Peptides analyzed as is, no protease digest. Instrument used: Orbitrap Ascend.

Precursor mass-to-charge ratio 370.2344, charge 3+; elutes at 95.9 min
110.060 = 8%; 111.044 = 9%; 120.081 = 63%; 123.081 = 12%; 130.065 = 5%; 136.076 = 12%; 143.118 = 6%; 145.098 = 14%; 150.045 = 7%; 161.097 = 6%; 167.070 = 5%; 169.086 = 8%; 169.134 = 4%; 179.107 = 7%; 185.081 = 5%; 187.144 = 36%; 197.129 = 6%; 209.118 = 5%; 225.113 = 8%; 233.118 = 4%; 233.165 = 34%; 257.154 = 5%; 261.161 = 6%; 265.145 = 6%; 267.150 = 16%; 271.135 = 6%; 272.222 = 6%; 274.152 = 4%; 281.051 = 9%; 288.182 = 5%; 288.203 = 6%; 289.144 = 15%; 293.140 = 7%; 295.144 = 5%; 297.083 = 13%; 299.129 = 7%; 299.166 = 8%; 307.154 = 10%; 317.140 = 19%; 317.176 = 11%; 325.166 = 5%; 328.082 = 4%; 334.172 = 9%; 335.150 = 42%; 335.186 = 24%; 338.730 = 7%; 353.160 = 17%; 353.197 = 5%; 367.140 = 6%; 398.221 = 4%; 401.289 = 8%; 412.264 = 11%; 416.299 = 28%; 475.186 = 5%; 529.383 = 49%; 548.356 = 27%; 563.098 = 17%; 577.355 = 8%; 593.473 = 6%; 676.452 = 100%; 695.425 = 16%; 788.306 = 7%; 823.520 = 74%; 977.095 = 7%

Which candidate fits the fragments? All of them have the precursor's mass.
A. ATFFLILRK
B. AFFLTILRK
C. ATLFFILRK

ATLFFILRK (C). Tally of matched b and y ions: 2 for A, 2 for B and 6 for C.

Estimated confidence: secure, 99%
Peak labels: 416.299 y3, 529.383 y4, 676.452 y5, 338.730 y5++, 823.520 y6, 412.264 y6++, 145.098 a2, 120.081 Imm-F